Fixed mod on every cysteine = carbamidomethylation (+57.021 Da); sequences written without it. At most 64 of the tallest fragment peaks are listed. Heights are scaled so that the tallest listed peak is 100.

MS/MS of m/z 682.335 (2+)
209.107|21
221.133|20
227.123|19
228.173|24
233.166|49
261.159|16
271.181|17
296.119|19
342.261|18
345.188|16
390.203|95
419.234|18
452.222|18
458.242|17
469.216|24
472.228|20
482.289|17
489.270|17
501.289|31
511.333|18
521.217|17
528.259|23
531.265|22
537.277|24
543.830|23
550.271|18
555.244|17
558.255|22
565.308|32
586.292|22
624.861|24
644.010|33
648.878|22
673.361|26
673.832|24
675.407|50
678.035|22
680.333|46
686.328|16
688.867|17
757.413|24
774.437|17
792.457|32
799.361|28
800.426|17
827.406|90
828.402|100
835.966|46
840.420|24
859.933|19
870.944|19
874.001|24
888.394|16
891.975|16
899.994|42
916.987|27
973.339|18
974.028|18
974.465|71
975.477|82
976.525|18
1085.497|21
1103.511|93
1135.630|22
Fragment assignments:
452.222,y3
565.308,y4
680.333,y5
827.406,y6
974.465,y7
1103.511,y8
261.159,b2
390.203,b3
537.277,b4
799.361,b6
1085.497,y8-H2O
233.166,a2
673.832,p-NH3++
975.477,y7 isotope
Possible identities:
1. IFEFFDINYR (confidence 99%)
Calculated mass: 1362.6608 Da | Explained intensity: 37% | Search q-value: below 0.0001 | Protein: Polyphosphate kinase (ppk, A0A444VX40) | Residues: 483-492 | Neutral mass: 1362.655 Da

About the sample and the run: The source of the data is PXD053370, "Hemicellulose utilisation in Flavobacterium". The sample was obtained from Flavobacterium sp. F52. Cultures harvested at mid-late growth, lysed by boiling in LDS buffer, single SDS-PAGE gel band excised, reduced/alkylated, trypsin digested; nanoLC-ESI-MS/MS on Orbitrap Fusion, 60 min gradient, 25 cm column; MaxQuant LFQ. Recorded for this sample: strain: DSM2064 (UW101); material: whole cells; medium: minimal A medium with xyloglucan. Proteins were subjected to digestion with trypsin. Data were collected on Orbitrap Fusion.